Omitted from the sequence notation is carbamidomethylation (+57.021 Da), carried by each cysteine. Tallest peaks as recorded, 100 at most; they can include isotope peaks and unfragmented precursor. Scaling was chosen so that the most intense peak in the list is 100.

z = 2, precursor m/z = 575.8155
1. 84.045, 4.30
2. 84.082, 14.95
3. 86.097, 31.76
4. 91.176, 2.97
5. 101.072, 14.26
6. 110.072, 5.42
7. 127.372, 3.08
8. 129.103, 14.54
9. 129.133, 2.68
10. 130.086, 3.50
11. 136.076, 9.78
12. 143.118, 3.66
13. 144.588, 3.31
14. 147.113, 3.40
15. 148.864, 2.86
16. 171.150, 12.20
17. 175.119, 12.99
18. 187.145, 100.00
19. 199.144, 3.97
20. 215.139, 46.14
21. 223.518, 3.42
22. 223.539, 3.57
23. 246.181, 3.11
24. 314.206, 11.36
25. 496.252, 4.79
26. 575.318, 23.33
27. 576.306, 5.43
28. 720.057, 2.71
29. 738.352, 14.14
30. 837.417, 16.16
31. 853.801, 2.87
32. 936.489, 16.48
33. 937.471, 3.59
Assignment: TIVVNQGYTR
Certainty: firm, 99%
Calculated mass: 1149.6142 Da; Backbone bonds with an ion: 5 of 9; Source protein: Short-chain dehydrogenase/reductase 3 (SMACR_00403, A0A8S8ZT42); Organism: Sordaria macrospora; Measured neutral mass: 1149.616 Da
Peak labels:
175.119  y1+
496.252  y4+
738.352  y6+
837.417  y7+
936.489  y8+
215.139  b2+
314.206  b3+
187.145  a2+
171.150  int. VV-CO
199.144  int. VV
84.045  Q-NH3 immonium
86.097  L/I immonium
101.072  Q immonium
136.076  Y immonium

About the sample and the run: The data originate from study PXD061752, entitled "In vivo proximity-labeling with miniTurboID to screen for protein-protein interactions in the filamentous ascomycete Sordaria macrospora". The sample was obtained from Sordaria macrospora. For digestion, trypsin was used. Data acquired on Q Exactive HF. Processing: isotope clusters collapsed and converted to charge 1; other peaks left as measured.